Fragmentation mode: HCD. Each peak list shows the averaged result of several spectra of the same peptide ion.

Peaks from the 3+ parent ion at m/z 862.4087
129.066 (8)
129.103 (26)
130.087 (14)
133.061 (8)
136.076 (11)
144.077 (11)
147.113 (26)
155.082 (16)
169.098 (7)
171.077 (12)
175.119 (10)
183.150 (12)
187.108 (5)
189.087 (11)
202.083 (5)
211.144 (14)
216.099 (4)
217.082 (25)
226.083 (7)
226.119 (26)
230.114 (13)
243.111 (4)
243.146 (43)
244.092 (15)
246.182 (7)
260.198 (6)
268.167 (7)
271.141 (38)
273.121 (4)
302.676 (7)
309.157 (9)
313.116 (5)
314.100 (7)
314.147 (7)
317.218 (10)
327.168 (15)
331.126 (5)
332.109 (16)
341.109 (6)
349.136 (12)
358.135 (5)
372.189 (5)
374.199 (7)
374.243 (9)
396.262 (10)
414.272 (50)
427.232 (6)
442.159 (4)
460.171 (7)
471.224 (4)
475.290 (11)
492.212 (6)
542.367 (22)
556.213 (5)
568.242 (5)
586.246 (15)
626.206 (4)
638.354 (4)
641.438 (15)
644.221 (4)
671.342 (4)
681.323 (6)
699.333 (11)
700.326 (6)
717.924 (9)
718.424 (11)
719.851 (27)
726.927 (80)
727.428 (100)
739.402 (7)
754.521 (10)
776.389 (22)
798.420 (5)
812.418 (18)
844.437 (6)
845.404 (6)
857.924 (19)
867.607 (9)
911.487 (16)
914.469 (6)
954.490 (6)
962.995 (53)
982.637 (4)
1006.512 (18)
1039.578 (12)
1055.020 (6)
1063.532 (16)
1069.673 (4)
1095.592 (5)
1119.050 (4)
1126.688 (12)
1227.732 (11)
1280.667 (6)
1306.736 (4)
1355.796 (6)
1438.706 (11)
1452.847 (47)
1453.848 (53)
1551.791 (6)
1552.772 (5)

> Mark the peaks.
147.113 is y1 +K, 260.198 is y2 +L, 317.218 is y3 +G, 374.243 is y4 +G, 475.290 is y5 +T, 638.354 is y6 +Y, 739.402 is y7 +T, 1095.592 is y10 +RAE, 1438.706 is y14, 719.851 is y14++, 1551.791 is y15 +I, 776.389 is y15++, 857.924 is y16++ +Y, 914.469 is y17++ +L, 962.995 is y18++ +P, 1006.512 is y19++ +S, 1063.532 is y20++ +N, 217.082 is b2 +TD, 332.109 is b3 +D, 460.171 is b4 +Q, 129.103 is y1-H2O, 130.087 is y1-NH3, 954.490 is y18-NH3++, 1055.020 is y20-NH3++, 1119.050 is y21-NH3++, 314.100 is b3-H2O, 442.159 is b4-H2O, 644.221 is b6-NH3, 189.087 is a2, 216.099 is TGG internal, 358.135 is DQN internal, 136.076 is imm Y, 1552.772 is y15 isotope

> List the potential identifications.
TDDQNSPLYIGNGDRAETYTGGLK, 0.99

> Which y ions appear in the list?
y1, y2, y3, y4, y5, y6, y7, y10, y14, y15, y16, y17, y18, y19 and y20.